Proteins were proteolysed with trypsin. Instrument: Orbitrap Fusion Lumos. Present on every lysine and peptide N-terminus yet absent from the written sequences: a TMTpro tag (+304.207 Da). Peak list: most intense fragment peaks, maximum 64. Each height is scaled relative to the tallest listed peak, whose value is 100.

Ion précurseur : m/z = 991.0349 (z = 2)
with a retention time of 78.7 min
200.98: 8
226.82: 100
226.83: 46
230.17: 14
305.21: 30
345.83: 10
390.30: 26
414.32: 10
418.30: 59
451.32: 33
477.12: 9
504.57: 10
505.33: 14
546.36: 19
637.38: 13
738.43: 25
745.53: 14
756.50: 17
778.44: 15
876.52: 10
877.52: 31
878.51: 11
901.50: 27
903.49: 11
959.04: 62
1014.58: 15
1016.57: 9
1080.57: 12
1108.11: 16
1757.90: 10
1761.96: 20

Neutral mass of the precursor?
1980.055 Da, where the mass equals 2 times (m/z − 1.00728).

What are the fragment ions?
451.32 y1+ +K, 637.38 y3+ +GE, 738.43 y4+ +T, 901.50 y5+ +Y, 1014.58 y6+ +I, 418.30 b1+ +I, 505.33 b2+ +S, 1080.57 b6+, 903.49 b5-CH4SO+, 1016.57 b6-CH4SO+, 390.30 a1+, 959.04 p-CH4SO++, 305.21 intact tag

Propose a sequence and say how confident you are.
ISWM(+15.99)EIYTGEK - 0.99

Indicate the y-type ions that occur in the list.
y1, y3, y4, y5 and y6.

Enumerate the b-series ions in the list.
b1, b2 and b6.

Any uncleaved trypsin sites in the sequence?
There are none.